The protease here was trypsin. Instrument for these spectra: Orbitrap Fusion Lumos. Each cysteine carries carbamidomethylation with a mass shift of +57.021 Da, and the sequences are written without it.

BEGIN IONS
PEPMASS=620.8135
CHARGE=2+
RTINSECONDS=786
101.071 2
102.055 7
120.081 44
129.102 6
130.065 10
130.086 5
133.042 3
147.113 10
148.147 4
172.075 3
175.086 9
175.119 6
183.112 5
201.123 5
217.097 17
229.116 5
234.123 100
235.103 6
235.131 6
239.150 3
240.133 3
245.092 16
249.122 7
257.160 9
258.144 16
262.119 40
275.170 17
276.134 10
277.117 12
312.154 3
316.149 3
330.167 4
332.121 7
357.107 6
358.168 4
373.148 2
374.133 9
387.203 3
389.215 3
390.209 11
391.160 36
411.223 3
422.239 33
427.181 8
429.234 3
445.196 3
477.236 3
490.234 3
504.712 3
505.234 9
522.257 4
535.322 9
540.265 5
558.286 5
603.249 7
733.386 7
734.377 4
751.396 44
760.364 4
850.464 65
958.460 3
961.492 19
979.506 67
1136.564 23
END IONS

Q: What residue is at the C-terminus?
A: It is lysine (K).

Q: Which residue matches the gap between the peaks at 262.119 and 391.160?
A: Spacing 129.041 -> glutamate (E), residue mass 129.043.

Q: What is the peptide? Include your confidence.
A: NFEVESLFQK
Match confidence: 0.99

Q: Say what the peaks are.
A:
ion	m/z
a2	234.123
y8	979.506
y7	850.464
y6	751.396
F immonium	120.081
b2	262.119
b3	391.160
y3	422.239
y8-H2O	961.492
y2	275.170
y2-NH3	258.144
b2-NH3	245.092
int FE	277.117
int FQ	276.134
y1	147.113
b3-NH3	374.133
y4	535.322
y2-H2O	257.160
int FE-CO	249.122
E immonium	102.055
y6-H2O	733.386
y1-H2O	129.102
int SL	201.123
int SL-H2O	183.112
int EV	229.116
y1-NH3	130.086
y6-NH3	734.377
int ESL	330.167
int ESLF	477.236
int LFQ	389.215
int ESL-H2O	312.154
int VES	316.149
int VESL	429.234
b3-H2O	373.148
Q immonium	101.071

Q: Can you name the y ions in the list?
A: y1, y2, y3, y4, y6, y7 and y8.

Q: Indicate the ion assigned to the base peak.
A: At m/z 234.123: a2, corresponding to the first 2 residues (NF), charge 1+, minus CO.

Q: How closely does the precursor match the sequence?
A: The calculated m/z is 620.8141, so the error is -0.9 ppm.

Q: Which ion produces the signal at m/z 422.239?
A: m/z: 422.239 | Ion: y3 | Description: the last 3 residues (FQK), charge 1+